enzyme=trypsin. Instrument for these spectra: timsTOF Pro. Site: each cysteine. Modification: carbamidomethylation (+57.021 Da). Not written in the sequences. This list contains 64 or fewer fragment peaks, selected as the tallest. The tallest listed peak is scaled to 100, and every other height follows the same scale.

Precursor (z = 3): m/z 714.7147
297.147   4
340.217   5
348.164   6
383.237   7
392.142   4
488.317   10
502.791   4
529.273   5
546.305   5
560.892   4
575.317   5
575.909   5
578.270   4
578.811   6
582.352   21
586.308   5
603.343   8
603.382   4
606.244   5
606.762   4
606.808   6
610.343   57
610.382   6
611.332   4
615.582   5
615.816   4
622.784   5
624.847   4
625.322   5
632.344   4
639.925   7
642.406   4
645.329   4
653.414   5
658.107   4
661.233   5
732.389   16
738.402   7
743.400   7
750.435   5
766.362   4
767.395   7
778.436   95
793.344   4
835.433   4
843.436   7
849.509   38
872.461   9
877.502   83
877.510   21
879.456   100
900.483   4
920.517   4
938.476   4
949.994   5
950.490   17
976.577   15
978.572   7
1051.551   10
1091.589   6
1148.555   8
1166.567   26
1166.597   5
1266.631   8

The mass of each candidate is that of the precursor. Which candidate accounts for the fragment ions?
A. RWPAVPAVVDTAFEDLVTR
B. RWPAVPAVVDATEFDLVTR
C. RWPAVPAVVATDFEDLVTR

Option A.

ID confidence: 99%
Fragment ions: 392.142: FED internal; 488.317: y4; 546.305: b10++; 582.352: a5; 603.343: y5; 610.343: b5; 632.344: b12++; 732.389: y6; 750.435: a7; 778.436: b7; 843.436: y16-NH3++; 849.509: a8; 877.502: b8; 879.456: y7; 900.483: y17++; 950.490: y8; 976.577: b9; 1051.551: y9; 1091.589: b10; 1148.555: y10-H2O; 1166.567: y10